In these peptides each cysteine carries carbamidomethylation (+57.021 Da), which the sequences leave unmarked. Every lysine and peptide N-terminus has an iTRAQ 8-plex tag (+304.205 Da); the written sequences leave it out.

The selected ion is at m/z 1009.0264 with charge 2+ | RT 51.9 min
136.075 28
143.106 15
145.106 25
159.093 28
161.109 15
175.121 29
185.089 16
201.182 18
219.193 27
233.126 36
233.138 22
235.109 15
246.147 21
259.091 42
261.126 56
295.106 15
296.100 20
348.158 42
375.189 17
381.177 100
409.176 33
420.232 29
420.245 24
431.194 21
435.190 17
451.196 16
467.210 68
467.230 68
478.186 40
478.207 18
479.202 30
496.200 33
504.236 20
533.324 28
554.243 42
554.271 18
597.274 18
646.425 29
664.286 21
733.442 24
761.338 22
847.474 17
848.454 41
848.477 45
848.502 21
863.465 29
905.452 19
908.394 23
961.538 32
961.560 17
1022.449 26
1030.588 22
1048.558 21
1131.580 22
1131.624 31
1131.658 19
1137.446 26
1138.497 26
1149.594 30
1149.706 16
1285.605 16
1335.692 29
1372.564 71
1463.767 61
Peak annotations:
467.210: y4
554.243: y5 +S
420.245: b1 +D
533.324: b2 +L
733.442: b4 +LS
848.477: b5 +D
961.560: b6 +I
1335.692: b9 +STW
1463.767: b10 +Q
664.286: y6-H2O
1030.588: b7-H2O
1131.624: b8-H2O
348.158: internal SPY
435.190: internal SPYS
136.075: Imm-Y
159.093: Imm-W
Putative IDs: {"DLLSDISTWQSPYST": "high"}
Mass error: +19.2 ppm | Cleavages seen: 8 of 14 | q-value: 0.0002

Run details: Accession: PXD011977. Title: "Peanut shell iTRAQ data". Biological source: Arachis hypogaea. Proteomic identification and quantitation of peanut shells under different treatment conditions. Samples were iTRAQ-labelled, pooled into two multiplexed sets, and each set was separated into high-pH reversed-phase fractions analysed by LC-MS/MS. Conditions of this sample: run type: fraction series; material: shell; extract: high-pH reversed-phase peptide fraction; itraq channels: mixed treatment conditions. Digest: trypsin. The data come from TripleTOF 5600.